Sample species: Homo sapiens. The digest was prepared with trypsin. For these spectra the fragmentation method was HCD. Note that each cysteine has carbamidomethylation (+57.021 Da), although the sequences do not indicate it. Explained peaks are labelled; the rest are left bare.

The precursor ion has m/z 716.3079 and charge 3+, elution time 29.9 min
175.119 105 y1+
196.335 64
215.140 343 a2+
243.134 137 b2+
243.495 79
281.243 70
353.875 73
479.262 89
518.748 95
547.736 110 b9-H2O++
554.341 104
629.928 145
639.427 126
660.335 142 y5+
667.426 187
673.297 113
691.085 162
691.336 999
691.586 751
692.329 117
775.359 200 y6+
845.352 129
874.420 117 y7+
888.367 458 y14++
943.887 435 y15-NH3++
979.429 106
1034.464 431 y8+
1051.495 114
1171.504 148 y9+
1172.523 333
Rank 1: LEQSGCYHHCVDENIER via the M+1 peak, probability 0.90
Mods: only the fixed ones; Explained intensity: 40%; Bonds covered: 8 of 16; Source protein: Protein naked cuticle homolog 1 (NKD1, Q969G9); Neutral mass: 2145.902 Da (M+1 peak)